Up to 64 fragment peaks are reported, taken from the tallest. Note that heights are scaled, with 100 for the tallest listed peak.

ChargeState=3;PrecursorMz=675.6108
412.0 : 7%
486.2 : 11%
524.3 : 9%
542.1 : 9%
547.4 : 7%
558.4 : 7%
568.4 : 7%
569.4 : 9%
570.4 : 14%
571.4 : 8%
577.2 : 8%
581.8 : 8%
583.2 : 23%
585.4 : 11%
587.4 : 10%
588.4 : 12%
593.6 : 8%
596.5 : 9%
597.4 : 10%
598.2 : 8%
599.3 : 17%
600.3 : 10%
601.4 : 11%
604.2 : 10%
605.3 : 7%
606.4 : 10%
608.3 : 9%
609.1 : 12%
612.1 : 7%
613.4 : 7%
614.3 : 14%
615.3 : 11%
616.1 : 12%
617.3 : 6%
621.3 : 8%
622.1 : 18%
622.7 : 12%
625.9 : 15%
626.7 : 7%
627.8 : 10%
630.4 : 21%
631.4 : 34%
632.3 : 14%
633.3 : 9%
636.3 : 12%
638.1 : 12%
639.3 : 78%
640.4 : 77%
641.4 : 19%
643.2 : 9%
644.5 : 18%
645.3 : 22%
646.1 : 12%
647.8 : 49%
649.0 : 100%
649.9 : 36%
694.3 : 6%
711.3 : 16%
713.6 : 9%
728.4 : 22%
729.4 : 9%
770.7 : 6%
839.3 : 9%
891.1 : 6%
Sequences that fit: {"INEELESQY[Phospho]QQSM[Oxidation]DSK": "80%", "INEELES[Phospho]QYQQSM[Oxidation]DSK": "20%"}
The fragments leave the site open.
Protein: Small acidic protein (SMAP, O00193); Organism: Homo sapiens
Interpreted peaks (best match): y5 583.2, y6 711.3, y7 839.3, y8(2+) 542.1, b4 486.2, b5 599.3, b6 728.4, y6-17 694.3, b10-18(2+) or y10(2+) 649.0, b6 isotope 729.4

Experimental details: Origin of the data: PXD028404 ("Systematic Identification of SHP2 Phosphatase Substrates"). The sample under study is from Homo sapiens. Recorded for this sample: strain: HEK293 SHP2 knockout; material: cells; genotype: wild-type SHP2; treatment: EGF; extract: global, PT66 phosphotyrosine antibody and PolyMAC enrichment. The digest was prepared with trypsin. The peptide ions were fragmented by CID; the mass spectrometer was LTQ Orbitrap Velos. Fragment masses are of low resolution, good to about 0.5 m/z.